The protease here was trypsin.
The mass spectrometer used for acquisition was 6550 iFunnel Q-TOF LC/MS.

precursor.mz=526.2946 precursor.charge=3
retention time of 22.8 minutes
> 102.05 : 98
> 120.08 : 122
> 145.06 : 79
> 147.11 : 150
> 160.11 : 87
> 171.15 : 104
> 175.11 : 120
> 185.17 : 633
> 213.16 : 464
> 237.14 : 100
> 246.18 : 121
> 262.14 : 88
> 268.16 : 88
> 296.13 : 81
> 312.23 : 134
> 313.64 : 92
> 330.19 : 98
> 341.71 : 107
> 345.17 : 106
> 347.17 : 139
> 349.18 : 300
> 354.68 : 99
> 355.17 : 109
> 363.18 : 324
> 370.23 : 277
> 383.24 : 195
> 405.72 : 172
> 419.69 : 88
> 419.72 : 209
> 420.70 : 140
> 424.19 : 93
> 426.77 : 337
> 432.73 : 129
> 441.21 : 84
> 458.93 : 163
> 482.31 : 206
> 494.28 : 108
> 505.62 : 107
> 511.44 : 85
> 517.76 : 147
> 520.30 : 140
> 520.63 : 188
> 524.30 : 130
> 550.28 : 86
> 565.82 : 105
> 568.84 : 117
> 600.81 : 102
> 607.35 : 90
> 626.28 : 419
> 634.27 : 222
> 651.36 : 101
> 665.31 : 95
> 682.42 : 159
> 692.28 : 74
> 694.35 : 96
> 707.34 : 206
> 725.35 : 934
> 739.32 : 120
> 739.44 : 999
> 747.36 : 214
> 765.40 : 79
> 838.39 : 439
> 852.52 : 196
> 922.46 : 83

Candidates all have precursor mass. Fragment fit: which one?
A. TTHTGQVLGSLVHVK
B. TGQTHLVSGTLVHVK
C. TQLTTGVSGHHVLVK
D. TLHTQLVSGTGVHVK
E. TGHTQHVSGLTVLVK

The peptide is TTHTGQVLGSLVHVK (A). Totals of matched b and y ions: 17 for A, 4 for B, 2 for C, 4 for D and 3 for E.

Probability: 90%
Peaks accounted for:
  147.11 y1
  246.18 y2
  383.24 y3
  482.31 y4
  682.42 y6
  341.71 y6++
  739.44 y7
  370.23 y7++
  852.52 y8
  426.77 y8++
  568.84 y11++
  458.93 y13+++
  441.21 b4
  626.28 b6
  313.64 b6++
  725.35 b7
  363.18 b7++
  419.72 b8++
  707.34 b7-H2O
  175.11 a2
  520.30 parent-H2O+++
  520.63 parent-NH3+++
  185.17 internal VL-CO
  213.16 internal VL
  237.14 internal VH
  296.13 internal HTG
  424.19 internal HTGQ